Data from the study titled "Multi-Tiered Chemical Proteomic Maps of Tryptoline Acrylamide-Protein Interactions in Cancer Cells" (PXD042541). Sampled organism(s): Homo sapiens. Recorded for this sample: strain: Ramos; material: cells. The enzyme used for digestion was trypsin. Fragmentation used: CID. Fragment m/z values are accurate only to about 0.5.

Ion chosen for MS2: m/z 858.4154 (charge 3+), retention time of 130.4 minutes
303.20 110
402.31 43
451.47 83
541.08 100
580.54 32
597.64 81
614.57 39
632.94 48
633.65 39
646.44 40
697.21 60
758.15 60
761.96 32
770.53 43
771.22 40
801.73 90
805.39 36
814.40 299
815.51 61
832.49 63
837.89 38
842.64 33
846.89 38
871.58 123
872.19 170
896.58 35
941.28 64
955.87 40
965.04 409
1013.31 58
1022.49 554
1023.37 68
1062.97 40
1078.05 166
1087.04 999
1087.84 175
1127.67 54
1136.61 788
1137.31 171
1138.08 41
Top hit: NGMVEDWDSFQAILDHTYK[TMTpro] (0.99)
Mods: a TMTpro tag on K19 | Molecular formula: C109[13C]7H170N26[15N]2O36S | Calculated mass: 2572.2229 Da | Mass error: +0.6 ppm | Backbone bonds with an ion: 12 of 18 | From protein: Actin-like protein 6A (ACTL6A, O96019) | Protein positions: 90-108 | Protein's organism: Homo sapiens | Order not shown by the fragments: N1-G2, D6-W7, D8-S9, L14-T17
Peak identities: 1022.49 y14^2+, 814.40 y11^2+ or b7-H2O, 871.58 y12^2+, 303.20 b3, 541.08 y6^2+, 801.73 y17^3+, 451.47 y1, 597.64 y7^2+, 832.49 b7, 697.21 y9^2+, 632.94 y8^2+, 770.53 y10^2+, 402.31 b4, 614.57 y2